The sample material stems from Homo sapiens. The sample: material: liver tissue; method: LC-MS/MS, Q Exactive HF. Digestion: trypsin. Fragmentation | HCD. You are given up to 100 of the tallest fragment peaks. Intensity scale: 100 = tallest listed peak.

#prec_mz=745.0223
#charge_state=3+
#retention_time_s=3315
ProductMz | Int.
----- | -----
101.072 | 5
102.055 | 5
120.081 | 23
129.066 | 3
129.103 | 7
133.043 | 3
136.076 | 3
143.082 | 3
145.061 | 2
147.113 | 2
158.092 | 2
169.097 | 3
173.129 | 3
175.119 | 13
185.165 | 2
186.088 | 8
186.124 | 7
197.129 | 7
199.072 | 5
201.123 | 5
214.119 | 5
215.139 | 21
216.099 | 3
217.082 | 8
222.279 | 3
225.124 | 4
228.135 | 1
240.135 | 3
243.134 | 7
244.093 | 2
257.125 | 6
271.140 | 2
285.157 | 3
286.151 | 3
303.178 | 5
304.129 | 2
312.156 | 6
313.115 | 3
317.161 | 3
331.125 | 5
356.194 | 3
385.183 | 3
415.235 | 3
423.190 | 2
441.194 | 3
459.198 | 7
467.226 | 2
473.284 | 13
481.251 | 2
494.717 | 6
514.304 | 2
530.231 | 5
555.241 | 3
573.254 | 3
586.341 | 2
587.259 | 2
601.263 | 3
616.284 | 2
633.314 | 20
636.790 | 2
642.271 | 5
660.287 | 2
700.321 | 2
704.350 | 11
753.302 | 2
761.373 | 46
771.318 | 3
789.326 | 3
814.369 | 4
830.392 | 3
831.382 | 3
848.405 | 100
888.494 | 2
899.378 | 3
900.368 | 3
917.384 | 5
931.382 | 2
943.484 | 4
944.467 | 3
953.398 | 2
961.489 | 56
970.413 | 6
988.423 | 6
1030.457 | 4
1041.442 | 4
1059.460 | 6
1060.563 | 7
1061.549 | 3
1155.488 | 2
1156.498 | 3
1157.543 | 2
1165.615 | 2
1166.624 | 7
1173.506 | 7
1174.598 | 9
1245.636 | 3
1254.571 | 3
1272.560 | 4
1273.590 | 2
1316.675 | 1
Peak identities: 175.119 is y1 +R, 303.178 is y2 +Q, 473.284 is y4 +GL, 633.314 is y5 +C(+57.02), 317.161 is y5^2, 704.350 is y6 +A, 761.373 is y7 +G, 848.405 is y8 +S, 961.489 is y9 +L, 481.251 is y9^2, 1060.563 is y10 +V, 1174.598 is y11 +N, 1245.636 is y12 +A, 1316.675 is y13 +A, 243.134 is b2 +EL, 573.254 is b5 +SEN, 660.287 is b6 +S, 789.326 is b7 +Q(+0.98), 917.384 is b8 +Q, 988.423 is b9 +A, 1059.460 is b10 +A, 1173.506 is b11 +N, 1272.560 is b12 +V, 158.092 is y1-17, 286.151 is y2-17, 616.284 is y5-17, 830.392 is y8-18, 831.382 is y8-17, 943.484 is y9-18, 944.467 is y9-17, 225.124 is b2-18, 312.156 is b3-18, 441.194 is b4-18, 555.241 is b5-18, 642.271 is b6-18, 771.318 is b7-18, 899.378 is b8-18, 900.368 is b8-17, 970.413 is b9-18, 1041.442 is b10-18, 1155.488 is b11-18, 1254.571 is b12-18, 102.055 is a1, 215.139 is a2, 129.066 is GA internal, 143.082 is AA internal, 145.061 is SG internal, 173.129 is LS-28 internal, 186.088 is AN internal, 186.124 is NV-28 internal, 199.072 is SE-18 internal, 201.123 is LS internal, 214.119 is NV internal, 216.099 is SGA internal, 217.082 is SE internal, 244.093 is EN internal, 257.125 is AAN internal, 271.140 is QAA internal, 285.157 is ANV internal, 313.115 is SEN-18 internal, 331.125 is SEN internal, 356.194 is AANV internal, 385.183 is QAAN internal, 101.072 is imm. Q, 133.043 is imm. C(cam), 1156.498 is b11-18 isotope
Top hit: ELSENSQ(+0.98)QAANVLSGAC(+57.02)GLQR
Chance of being right: 95%
Could also be: nothing close
Monoisotopic mass: 2232.0441 Da
Error: +0.4 ppm
Source protein: Acyl-coenzyme A synthetase ACSM2A, mitochondrial (ACSM2A, Q08AH3)
Neutral mass: 2232.045 Da
Order taken from the database: E1-L2, S3-N5, G18-L19